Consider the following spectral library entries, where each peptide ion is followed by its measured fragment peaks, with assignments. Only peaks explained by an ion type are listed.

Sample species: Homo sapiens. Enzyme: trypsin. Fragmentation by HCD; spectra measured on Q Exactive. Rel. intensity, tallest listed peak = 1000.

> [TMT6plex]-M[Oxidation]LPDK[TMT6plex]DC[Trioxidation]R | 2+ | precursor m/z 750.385
  175.1189 / 836 <y1>
  230.1701 / 1000 <cleaved tag>
  326.1128 / 658 <y2>
  377.2054 / 544 <b1>
  426.2910 / 758 <b2-CH4SO>
  441.1394 / 42 <y3>
  462.2961 / 149 <a2>
  490.2899 / 193 <b2>
  505.7422 / 240 <y6(2+)>
  570.3459 / 43 <internal-PDK[TMT6plex]>
  587.8320 / 141 <b6(2+)>
  638.3712 / 510 <b4-CH4SO>
  685.3723 / 448 <internal-PDK[TMT6plex]D>
  702.3698 / 95 <b4>
  718.3838 / 922 <precursor-CH4SO(2+)>
  798.3962 / 565 <y4>
  913.4256 / 108 <y5>
  993.4562 / 114 <y6-NH3>
  1010.4769 / 504 <y6>
  1110.6571 / 439 <b6-CH4SO>
  1123.5542 / 125 <y7>
  1174.6624 / 41 <b6>
  1175.6575 / 42 <b6 M+1>
P(correct): 0.90

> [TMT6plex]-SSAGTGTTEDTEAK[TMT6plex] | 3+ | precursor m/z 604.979
  159.0764 / 38 <internal-SA>
  185.0923 / 162 <internal-TT-H2O>
  203.1031 / 115 <internal-TT>
  230.1703 / 499 <cleaved tag>
  231.0980 / 118 <internal-TE>
  317.2026 / 84 <b1>
  328.1142 / 113 <internal-TED-H2O>
  346.1247 / 103 <internal-TED>
  376.2761 / 684 <y1>
  404.2348 / 155 <b2>
  447.2795 / 56 <a3>
  447.3131 / 1000 <y2>
  475.2726 / 203 <b3>
  532.2920 / 282 <b4>
  576.3555 / 325 <y3>
  633.3406 / 304 <b5>
  677.4046 / 223 <y4>
  690.3635 / 351 <b6>
  763.4138 / 130 <a7>
  773.3997 / 116 <b7-H2O>
  774.4182 / 121 <y5-H2O>
  791.4126 / 220 <b7>
  792.4282 / 168 <y5>
  874.4433 / 158 <b8-H2O>
  892.4597 / 40 <b8>
  1021.4964 / 83 <b9>
  1022.5168 / 37 <y7>
  1136.5212 / 37 <b10>
P(correct): 0.99

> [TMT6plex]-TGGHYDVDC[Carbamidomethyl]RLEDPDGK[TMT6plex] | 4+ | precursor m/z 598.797
  136.0758 / 468 <immonium Y>
  230.1702 / 410 <cleaved tag>
  291.6634 / 368 <b4(2+)>
  323.1923 / 34 <y4(2+)>
  331.2169 / 33 <b1>
  373.1941 / 35 <b5(2+)>
  376.2754 / 197 <y1>
  388.2391 / 76 <b2>
  417.2667 / 142 <a3>
  421.7032 / 30 <b6-H2O(2+)>
  430.7082 / 507 <b6(2+)>
  433.2972 / 643 <y2>
  445.2606 / 1000 <b3>
  537.7549 / 43 <b8(2+)>
  548.3240 / 123 <y3>
  554.3248 / 247 <a4>
  559.2656 / 42 <internal-C[Carbamidomethyl]RLE>
  582.3198 / 397 <b4>
  583.2699 / 33 <b13(3+)>
  645.3767 / 755 <y4>
  659.8351 / 143 <y9(2+)>
  760.4043 / 27 <y5>
  766.8835 / 70 <y11(2+)>
  824.3968 / 133 <y12(2+)>
  860.4031 / 30 <b6>
  905.9269 / 110 <y13(2+)>
  1074.4956 / 26 <b8>
P(correct): 0.99

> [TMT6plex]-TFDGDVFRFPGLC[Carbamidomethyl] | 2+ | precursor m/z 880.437
  120.0810 / 475 <immonium F>
  155.0815 / 255 <internal-PG>
  179.0484 / 324 <y1>
  230.1701 / 848 <cleaved tag>
  268.1651 / 255 <internal-PGL>
  292.1322 / 136 <y2>
  302.1494 / 90 <internal-FPG>
  303.2230 / 239 <a1>
  331.2178 / 422 <b1>
  403.2453 / 66 <internal-VFR>
  446.2066 / 640 <y4>
  450.2917 / 105 <a2>
  478.2866 / 125 <b2>
  575.2972 / 103 <b3-H2O>
  584.3037 / 327 <b8(2+)>
  593.2733 / 105 <y5>
  593.3137 / 772 <b3>
  650.3356 / 63 <b4>
  734.8754 / 69 <b11(2+)>
  735.3755 / 92 <b11(2+) M+1>
  749.3739 / 65 <y6>
  765.3619 / 1000 <b5>
  864.4295 / 383 <b6>
  896.4446 / 59 <y7>
  995.5136 / 541 <y8>
  1011.4972 / 178 <b7>
  1150.5708 / 208 <b8-NH3>
  1167.5610 / 607 <y10>
  1282.5834 / 106 <y11>
  1297.6426 / 76 <b9-NH3>
  1429.6545 / 116 <y12>
P(correct): 0.99

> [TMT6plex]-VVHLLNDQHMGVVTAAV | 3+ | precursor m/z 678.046
  143.0818 / 79 <internal-AA>
  145.0973 / 83 <internal-TA-CO>
  173.0921 / 110 <internal-TA>
  189.1234 / 212 <y2>
  230.1703 / 1000 <cleaved tag>
  269.1068 / 85 <internal-HM>
  283.1865 / 579 <b3(2+)>
  301.2437 / 94 <a1>
  329.2388 / 313 <b1>
  339.7286 / 328 <b4(2+)>
  396.2704 / 103 <b5(2+)>
  428.3072 / 538 <b2>
  453.2912 / 104 <b6(2+)>
  510.8062 / 410 <b7(2+)>
  537.3721 / 103 <a3>
  565.3663 / 704 <b3>
  574.8347 / 493 <b8(2+)>
  634.8553 / 99 <b9-NH3(2+)>
  643.3643 / 497 <b9(2+)>
  708.8849 / 186 <b10(2+)>
  737.3953 / 604 <b11(2+)>
  786.9298 / 208 <b12(2+)>
  791.5349 / 121 <b5>
  1020.6063 / 246 <b7>
  1148.6644 / 335 <b8>
P(correct): 0.99

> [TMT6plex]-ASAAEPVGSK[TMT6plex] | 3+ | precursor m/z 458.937
  169.1334 / 295 <internal-PV-CO>
  197.1286 / 68 <internal-PV>
  201.0872 / 14 <internal-AE>
  227.1027 / 18 <internal-EP>
  230.1701 / 295 <cleaved tag>
  254.1495 / 30 <internal-PVG>
  273.2119 / 38 <a1>
  301.2074 / 99 <b1>
  358.7284 / 25 <y5(2+)>
  360.2438 / 27 <a2>
  376.2755 / 265 <y1>
  388.2391 / 148 <b2>
  431.2812 / 124 <a3>
  441.2651 / 42 <b3-H2O>
  463.3074 / 172 <y2>
  502.3182 / 185 <y3-H2O>
  520.3292 / 1000 <y3>
  530.3133 / 586 <b4>
  601.3867 / 26 <y4-H2O>
  619.3977 / 221 <y4>
  631.3611 / 226 <a5>
  641.3441 / 33 <b5-H2O>
  659.3559 / 853 <b5>
  716.4499 / 96 <y5>
P(correct): 0.99